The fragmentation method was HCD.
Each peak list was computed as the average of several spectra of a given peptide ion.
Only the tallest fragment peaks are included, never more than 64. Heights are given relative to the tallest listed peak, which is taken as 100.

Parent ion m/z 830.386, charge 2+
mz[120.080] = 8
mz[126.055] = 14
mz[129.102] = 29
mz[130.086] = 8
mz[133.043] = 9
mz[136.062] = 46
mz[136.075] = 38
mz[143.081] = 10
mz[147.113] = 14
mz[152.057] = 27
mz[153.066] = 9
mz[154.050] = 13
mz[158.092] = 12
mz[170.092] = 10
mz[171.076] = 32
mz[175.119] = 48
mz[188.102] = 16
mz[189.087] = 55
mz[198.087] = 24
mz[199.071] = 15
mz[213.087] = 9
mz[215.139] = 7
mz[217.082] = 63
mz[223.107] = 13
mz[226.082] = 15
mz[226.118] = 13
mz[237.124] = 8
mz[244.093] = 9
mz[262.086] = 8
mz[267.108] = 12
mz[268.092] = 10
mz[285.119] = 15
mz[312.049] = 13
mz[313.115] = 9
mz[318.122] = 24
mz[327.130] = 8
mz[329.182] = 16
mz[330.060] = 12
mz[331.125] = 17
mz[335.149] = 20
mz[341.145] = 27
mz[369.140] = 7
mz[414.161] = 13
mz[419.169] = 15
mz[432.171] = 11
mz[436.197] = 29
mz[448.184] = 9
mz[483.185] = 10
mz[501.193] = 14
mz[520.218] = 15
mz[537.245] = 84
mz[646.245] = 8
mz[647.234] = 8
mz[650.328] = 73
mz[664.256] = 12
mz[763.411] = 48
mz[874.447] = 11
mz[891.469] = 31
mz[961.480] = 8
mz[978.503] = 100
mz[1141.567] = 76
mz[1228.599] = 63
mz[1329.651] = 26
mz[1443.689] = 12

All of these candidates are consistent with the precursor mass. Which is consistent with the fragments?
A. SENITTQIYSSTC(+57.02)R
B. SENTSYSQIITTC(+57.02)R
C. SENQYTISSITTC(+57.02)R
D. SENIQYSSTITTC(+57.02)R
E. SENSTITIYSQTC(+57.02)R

Answer: B

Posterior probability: 0.99
Peak assignments:
ion	m/z
y1	175.119
y2	335.149
y3	436.197
y4	537.245
y5	650.328
y6	763.411
y7	891.469
y8	978.503
y9	1141.567
y10	1228.599
y11	1329.651
y12	1443.689
b2	217.082
b3	331.125
b4	432.171
y1-NH3	158.092
y2-NH3	318.122
y3-NH3	419.169
y4-NH3	520.218
y7-NH3	874.447
y8-NH3	961.480
b2-H2O	199.071
b3-H2O	313.115
b4-H2O	414.161
b5-H2O	501.193
b6-H2O	664.256
a2	189.087
int. IT	215.139
int. EN-H2O	226.082
int. EN	244.093
int. TC(+57.02)	262.086
int. SQI	329.182
immonium C(cam)	133.043
immonium Y	136.075